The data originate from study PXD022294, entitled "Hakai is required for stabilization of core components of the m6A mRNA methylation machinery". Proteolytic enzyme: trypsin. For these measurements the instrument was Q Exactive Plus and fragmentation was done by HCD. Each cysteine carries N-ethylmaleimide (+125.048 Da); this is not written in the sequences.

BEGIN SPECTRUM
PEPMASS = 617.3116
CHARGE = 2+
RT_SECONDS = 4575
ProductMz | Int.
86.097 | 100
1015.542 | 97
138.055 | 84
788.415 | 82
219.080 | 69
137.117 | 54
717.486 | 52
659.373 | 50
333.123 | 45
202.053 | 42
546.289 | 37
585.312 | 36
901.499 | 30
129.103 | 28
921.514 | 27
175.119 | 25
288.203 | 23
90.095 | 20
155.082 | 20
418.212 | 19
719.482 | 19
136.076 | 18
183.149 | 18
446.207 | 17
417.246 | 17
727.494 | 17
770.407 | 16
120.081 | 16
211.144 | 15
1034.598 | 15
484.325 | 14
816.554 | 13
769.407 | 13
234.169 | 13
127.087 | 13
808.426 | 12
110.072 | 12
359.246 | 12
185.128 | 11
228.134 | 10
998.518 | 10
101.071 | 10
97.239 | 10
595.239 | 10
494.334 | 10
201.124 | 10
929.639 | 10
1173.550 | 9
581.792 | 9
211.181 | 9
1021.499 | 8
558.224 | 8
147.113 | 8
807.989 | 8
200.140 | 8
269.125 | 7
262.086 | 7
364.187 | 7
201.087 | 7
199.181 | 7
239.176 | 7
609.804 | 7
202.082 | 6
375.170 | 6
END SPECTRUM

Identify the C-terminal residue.
Arginine (R)

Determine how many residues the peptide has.
10 residues.

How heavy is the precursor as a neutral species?
It is 1232.609 Da, since (m/z − 1.00728) × 2 gives that value.

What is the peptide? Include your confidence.
AM[Oxidation]NLEIEQ[Deamidated]LR (confident)

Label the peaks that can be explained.
imm. L/I	86.097
b2-CH4SO	155.082
y1	175.119
internal NL-CO	200.140
b2	219.080
internal NL	228.134
internal M[Oxidation]N	262.086
b3-CH4SO	269.125
y2	288.203
b3	333.123
internal M[Oxidation]NL	375.170
y3	417.246
a4	418.212
b4	446.207
y4	546.289
b5-NH3	558.224
y9 2+	581.792
prec-CH4SO 2+	585.312
y5	659.373
y6-H2O	770.407
y6	788.415
y7	901.499
y8-NH3	998.518
y8	1015.542

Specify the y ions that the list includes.
y1, y2, y3, y4, y5, y6, y7, y8 and y9.

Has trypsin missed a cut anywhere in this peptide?
Zero missed sites.